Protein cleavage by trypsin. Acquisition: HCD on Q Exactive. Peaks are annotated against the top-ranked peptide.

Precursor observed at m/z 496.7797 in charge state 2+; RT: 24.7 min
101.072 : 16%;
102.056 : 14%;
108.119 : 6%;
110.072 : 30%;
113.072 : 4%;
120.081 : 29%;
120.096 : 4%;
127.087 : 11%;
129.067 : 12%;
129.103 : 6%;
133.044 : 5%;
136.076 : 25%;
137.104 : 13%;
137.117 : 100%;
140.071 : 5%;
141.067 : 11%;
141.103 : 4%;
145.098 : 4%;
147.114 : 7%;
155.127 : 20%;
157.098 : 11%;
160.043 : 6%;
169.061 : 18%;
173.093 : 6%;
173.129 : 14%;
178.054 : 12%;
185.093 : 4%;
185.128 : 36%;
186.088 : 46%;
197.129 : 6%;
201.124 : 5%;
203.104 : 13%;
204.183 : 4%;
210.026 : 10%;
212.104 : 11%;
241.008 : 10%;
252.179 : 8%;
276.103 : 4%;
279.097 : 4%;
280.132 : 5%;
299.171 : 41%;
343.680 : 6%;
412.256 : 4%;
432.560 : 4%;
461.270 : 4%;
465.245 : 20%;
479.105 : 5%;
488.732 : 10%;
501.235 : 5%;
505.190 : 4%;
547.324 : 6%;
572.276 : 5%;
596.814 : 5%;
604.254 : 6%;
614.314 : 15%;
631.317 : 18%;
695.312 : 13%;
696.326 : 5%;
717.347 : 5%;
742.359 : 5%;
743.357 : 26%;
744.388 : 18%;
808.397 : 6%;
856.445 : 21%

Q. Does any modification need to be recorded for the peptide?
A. Yes, this peptide carries a heavy SILAC label on K1 and a heavy SILAC label on R8.

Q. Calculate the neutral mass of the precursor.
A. That works out to 991.545 Da: (m/z − 1.00728) × 2.

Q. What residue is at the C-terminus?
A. That is arginine (R).

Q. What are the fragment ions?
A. y2 at 299.171 | y1 at 185.128 | y6 at 743.357 | y7 at 856.445 | y5 at 614.314 | Imm-E at 102.056 | y4 at 501.235

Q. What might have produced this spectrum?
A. K(+8.01)LELSDNR(+10.01) (99%)

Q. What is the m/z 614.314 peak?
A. Peak at m/z 614.314, assigned y5: the last 5 residues (LSDNR), charge 1+.